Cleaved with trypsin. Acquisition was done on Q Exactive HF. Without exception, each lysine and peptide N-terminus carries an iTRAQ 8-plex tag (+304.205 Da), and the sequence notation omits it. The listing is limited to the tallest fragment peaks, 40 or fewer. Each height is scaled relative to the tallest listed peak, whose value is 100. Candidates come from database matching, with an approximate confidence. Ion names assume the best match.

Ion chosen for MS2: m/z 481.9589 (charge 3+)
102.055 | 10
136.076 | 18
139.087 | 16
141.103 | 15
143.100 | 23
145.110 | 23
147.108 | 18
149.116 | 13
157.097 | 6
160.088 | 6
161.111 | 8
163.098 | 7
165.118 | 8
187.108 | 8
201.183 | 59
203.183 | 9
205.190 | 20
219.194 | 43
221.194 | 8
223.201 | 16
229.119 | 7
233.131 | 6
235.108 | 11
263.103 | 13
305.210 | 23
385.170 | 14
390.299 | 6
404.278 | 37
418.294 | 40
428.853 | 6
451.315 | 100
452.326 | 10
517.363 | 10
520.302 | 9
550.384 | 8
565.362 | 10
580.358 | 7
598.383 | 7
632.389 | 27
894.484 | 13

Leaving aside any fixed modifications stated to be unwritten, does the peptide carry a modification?
Negative.

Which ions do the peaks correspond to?
mz,ion
451.315,y1+ +K
550.384,y2+ +V
404.278,b1+ +V
517.363,b2+ +L
632.389,b3+ +D
894.484,b5+ +FD
305.210,whole tag

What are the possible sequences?
VLDFDVK, 99%

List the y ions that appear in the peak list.
y1 and y2.

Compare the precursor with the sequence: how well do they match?
The error is -3.2 ppm, given a calculated m/z of 481.9604.

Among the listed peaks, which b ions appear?
b1, b2, b3 and b5.